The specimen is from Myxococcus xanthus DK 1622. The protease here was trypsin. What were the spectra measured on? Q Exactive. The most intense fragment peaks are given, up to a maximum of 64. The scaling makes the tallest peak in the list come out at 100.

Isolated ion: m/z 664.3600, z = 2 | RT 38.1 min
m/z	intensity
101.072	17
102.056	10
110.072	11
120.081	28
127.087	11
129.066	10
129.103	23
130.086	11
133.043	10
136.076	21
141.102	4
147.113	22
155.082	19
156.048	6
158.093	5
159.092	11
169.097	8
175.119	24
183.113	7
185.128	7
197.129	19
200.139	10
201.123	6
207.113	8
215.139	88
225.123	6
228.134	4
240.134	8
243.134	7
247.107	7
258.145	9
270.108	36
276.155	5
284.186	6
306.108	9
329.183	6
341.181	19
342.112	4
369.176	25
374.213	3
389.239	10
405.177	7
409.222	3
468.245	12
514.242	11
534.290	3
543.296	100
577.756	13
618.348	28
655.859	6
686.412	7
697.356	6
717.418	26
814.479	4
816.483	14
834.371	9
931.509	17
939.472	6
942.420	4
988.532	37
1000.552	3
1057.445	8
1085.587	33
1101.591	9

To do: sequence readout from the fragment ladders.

With m/z 664.3600 and charge 2+, the precursor has a neutral mass of 1326.705 Da.

y series, reading in from the C-terminus, initial value water plus a proton (19.018):
y1 147.113: +128.095 = K
y2 276.155: +129.042 = E
y3 389.239: +113.084 = L/I
y5 618.348: +229.109 = a gap that may be Q + T (this step gives no order)
y6 717.418: +99.070 = V
y7 816.483: +99.065 = V
y8 931.509: +115.026 = D
y9 988.532: +57.023 = G
y10 1085.587: +97.055 = P
Delta (MH+ - last y): 242.13 = a gap that may be E + L/I, or K + N (this step gives no order)

b ladder (N-terminus first), start = proton (1.007):
b2 243.134: +242.127 = a gap that may be E + L/I, or K + N (this step gives no order)
b 939.472: +696.338 = unidentified residues
Spacing between the final b ion and MH+ minus water: 370.23 = unidentified residues

These steps get as far as {242.127}PGDVV{229.109}LEK, leaving the gaps open. Leu and Ile weigh the same, so both are written L.

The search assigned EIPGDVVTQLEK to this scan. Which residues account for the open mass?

The gap of 242.127 is EI, calculated 242.127.
The gap of 229.109 is TQ, calculated 229.106.
Its calculated mass is 1326.703 Da, and the precursor gives 1326.705.

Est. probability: 99%
Fragment annotation: 147.113 y1 +K, 276.155 y2 +E, 389.239 y3 +L, 618.348 y5 +TQ, 717.418 y6 +V, 816.483 y7 +V, 931.509 y8 +D, 988.532 y9 +G, 1085.587 y10 +P, 543.296 y10++, 243.134 b2 +EI, 939.472 b9, 129.103 y1-H2O, 130.086 y1-NH3, 258.145 y2-H2O, 534.290 y10-H2O++, 225.123 b2-H2O, 102.056 a1, 215.139 a2, 127.087 int PG-CO, 155.082 int PG, 183.113 int VT-H2O, 201.123 int VT, 270.108 int PGD, 329.183 int VTQ, 369.176 int PGDV, 468.245 int PGDVV, 101.072 imm(Q)